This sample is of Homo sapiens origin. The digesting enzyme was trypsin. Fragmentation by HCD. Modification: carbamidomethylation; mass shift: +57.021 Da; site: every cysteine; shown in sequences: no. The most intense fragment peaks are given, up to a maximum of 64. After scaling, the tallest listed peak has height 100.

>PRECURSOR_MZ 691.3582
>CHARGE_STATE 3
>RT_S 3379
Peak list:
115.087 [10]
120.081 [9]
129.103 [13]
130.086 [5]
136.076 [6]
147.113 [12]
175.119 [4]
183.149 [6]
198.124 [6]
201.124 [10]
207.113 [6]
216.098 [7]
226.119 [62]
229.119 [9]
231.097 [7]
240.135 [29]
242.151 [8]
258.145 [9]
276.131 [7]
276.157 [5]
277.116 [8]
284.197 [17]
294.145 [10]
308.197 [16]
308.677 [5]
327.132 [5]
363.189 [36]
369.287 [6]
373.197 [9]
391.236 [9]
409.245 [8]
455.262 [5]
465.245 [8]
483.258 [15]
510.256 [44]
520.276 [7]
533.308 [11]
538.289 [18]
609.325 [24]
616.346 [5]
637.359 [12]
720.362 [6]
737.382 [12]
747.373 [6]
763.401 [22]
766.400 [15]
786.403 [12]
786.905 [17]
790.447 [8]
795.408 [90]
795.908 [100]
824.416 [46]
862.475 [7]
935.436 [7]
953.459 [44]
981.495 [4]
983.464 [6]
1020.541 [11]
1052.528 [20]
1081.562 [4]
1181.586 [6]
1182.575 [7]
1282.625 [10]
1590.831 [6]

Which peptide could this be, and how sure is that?
GSLPQPPITEVESQVFSEK (99%)

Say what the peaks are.
y14++ isotope at 795.908, y14++ at 795.408, internal PQ at 226.119, y7 at 824.416, y4 at 510.256, y8 at 953.459, y3 at 363.189, b3-H2O at 240.135, y5 at 609.325, y9 at 1052.528, internal PPITE at 538.289, y14-H2O++ isotope at 786.905, internal PPI at 308.197, b5 at 483.258, y1-H2O at 129.103, y1 at 147.113, y14-H2O++ at 786.403, internal PPITEV at 637.359, y6 at 737.382, internal PQPPI at 533.308, b10 at 1020.541, internal SL at 201.124, y11 at 1282.625, imm. F at 120.081, internal EV at 229.119, b3 at 258.145, b8 at 790.447, internal PPIT at 409.245, b5-H2O at 465.245, internal TE at 231.097, internal SQ at 216.098, y6-NH3 at 720.362, internal PQ-CO at 198.124, y1-NH3 at 130.086, y2 at 276.157, a5 at 455.262

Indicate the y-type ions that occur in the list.
y1, y2, y3, y4, y5, y6, y7, y8, y9, y11 and y14.

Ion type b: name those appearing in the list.
b3, b5, b8 and b10.